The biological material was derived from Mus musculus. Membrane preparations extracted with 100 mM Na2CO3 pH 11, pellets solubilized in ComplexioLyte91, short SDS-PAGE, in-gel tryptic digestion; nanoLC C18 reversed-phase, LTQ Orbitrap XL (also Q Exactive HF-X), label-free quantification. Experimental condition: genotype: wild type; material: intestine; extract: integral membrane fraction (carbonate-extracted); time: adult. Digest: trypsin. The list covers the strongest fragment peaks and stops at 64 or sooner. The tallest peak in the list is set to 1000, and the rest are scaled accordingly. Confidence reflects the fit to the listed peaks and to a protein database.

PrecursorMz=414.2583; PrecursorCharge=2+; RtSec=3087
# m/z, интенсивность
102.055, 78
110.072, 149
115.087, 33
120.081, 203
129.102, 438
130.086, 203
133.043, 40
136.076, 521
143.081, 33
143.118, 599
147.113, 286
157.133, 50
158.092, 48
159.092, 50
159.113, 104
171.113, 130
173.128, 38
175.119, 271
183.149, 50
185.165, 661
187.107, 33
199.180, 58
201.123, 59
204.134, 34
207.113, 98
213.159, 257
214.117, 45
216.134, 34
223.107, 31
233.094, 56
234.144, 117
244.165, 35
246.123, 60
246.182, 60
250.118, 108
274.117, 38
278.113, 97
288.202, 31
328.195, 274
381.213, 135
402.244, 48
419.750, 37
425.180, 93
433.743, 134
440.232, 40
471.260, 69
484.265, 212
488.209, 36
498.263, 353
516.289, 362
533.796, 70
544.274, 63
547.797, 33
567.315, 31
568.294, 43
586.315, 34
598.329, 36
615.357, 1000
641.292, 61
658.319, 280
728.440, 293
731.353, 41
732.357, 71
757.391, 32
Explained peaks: 175.12 -> y1, 288.20 -> y2, 402.24 -> y3, 516.29 -> y4, 615.36 -> y5, 728.44 -> y6, 213.16 -> b2, 158.09 -> y1-17, 598.33 -> y5-17, 185.17 -> a2
Rank 1: VLVNNLR
Confidence: firm
Formula: C36H66N12O10; Precursor error: -0.5 ppm; Share of listed intensity explained: 33%; Backbone bonds with an ion: 6 of 6; Source protein: Rho-related GTP-binding protein RhoD (Rhod, P97348); Species: Mus musculus
Looks chimeric with: AVNYFSK (2+), giving 147.11 -> y1, 171.11 -> b2, 234.14 -> y2, 381.21 -> y3, 544.27 -> y4, 658.32 -> y5, 757.39 -> y6